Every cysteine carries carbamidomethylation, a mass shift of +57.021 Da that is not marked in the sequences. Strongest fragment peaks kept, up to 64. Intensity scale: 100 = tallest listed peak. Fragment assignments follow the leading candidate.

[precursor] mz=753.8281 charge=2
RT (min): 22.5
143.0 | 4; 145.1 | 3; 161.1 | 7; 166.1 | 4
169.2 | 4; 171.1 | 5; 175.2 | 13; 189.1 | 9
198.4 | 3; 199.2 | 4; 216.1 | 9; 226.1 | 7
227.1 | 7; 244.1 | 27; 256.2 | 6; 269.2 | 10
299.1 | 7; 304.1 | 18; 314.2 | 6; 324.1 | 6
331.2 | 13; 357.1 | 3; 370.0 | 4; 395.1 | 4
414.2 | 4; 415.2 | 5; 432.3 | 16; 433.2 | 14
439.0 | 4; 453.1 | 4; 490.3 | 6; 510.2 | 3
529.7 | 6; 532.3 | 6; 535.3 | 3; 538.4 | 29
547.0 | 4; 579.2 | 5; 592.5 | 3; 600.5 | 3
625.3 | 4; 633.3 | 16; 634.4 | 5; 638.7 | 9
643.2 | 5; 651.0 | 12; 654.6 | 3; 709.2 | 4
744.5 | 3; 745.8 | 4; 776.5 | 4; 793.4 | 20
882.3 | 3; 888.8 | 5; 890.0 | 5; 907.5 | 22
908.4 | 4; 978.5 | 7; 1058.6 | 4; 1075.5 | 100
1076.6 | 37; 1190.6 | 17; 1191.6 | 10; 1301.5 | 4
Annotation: y1 at 175.2; y2 at 304.1; y3 at 433.2; y4 at 532.3; y5 at 633.3; y6 at 793.4; y7 at 907.5; y8 at 978.5; y9 at 1075.5; y9^2+ at 538.4; y10 at 1190.6; b2 at 189.1; b4 at 432.3; y9-NH3 at 1058.6; y11-NH3 at 1301.5; y11-H2O^2+ at 651.0; b2-H2O at 171.1; b4-H2O at 414.2; b4-NH3 at 415.2; a2 at 161.1; y5 13C at 634.4; y7 13C at 908.4; y9 13C at 1076.6; y10 13C at 1191.6
Peptide matches:
- TSQDPANCTVEER (99%)
PTMs: only the fixed ones | Chemical formula: C58H95N19O26S | Precursor mass error: +0.0 ppm | Bond coverage: 11 of 12 | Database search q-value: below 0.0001 | Source protein: Anti-sigma factor antagonist (MSMEG_6127, A0R5B0) | Protein positions: 2-14

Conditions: Origin (species): Mycolicibacterium smegmatis. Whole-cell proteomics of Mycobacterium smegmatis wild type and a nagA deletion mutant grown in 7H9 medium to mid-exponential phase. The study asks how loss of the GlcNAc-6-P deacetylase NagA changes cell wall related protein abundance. Proteins were subjected to digestion with trypsin. Spectrometer: Orbitrap Fusion. Expect fragment mass errors of up to 0.5 m/z.